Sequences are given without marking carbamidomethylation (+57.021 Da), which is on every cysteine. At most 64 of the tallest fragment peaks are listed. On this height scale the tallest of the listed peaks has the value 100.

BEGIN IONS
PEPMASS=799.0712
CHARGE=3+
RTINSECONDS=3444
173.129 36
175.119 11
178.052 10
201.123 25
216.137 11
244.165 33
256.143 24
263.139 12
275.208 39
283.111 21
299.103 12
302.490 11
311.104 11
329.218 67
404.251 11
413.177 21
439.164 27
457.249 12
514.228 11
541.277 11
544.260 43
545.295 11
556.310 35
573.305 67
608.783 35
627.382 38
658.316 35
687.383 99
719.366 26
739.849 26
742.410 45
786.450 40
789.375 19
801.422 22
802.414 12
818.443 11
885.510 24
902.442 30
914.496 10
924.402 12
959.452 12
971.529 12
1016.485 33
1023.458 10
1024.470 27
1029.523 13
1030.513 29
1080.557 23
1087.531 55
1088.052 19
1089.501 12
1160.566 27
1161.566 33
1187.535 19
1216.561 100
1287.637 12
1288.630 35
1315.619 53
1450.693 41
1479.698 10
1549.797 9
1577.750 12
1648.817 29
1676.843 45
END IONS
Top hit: no reliable match
Measured neutral mass: 2394.192 Da

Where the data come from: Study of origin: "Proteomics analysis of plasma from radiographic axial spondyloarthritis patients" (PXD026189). Organism: Homo sapiens. Sample details: material: depleted plasma; time: baseline; treatment: none (pre-treatment); clinical group: axial spondyloarthritis, responder. Protein cleavage by trypsin. Instrument | Q Exactive HF.